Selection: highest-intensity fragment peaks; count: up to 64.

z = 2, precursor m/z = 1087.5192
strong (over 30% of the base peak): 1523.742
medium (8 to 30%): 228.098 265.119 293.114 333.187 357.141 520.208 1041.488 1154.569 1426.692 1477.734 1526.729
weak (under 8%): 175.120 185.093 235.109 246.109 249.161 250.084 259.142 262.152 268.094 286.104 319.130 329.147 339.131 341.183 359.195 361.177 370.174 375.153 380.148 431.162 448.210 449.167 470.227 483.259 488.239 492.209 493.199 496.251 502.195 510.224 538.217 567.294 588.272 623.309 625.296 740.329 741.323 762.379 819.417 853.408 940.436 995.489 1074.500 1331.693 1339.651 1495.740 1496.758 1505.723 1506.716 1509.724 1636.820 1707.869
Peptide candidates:
- YESSALPSGQLTSLS[+27.9949]EYASR - 0.90
Modified residues: formylation on S15
Molecular formula: C93H144N24O36
Calculated mass: 2173.0175 Da
Precursor error: +2.9 ppm
Explained intensity: 73%
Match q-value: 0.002
Source protein: Heat shock protein 75 kDa, mitochondrial (TRAP1, Q12931)
Precursor neutral mass: 2173.024 Da
Order not fixed by the main ion series: Y1-E2, G9-Q10
Annotated peaks: 175.12 y1, 262.15 y2, 333.19 y3, 496.25 y4, 625.30 y5, 740.33 y6, 853.41 y7, 940.44 y8, 1041.49 y9, 1154.57 y10, 1339.65 y12, 1426.69 y13, 1523.74 y14, 762.38 y14^2, 1636.82 y15, 1707.87 y16, 293.11 b2, 380.15 b3, 538.22 b5, 1505.72 y14-H2O, 1506.72 y14-NH3, 449.17 b4-H2O, 520.21 b5-H2O, 265.12 a2, 510.22 a5, 185.09 int. PS, 228.10 int. SSA-H2O, 235.11 int. YA, 246.11 int. SSA, 359.20 int. SSAL, 370.17 int. PSGQ, 375.15 int. ESSA, 483.26 int. PSGQL

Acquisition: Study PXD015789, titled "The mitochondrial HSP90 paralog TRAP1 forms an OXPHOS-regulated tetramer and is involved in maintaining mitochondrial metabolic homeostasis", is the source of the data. The sample derives from Homo sapiens. Recorded for this sample: strain: HEK293T; material: mitochondrial lysate pull-down; treatment: bait: TRAP1 E115A/R402A (low ATPase). Peptides were generated by digestion with trypsin. Instrument: Q Exactive; fragmentation: HCD.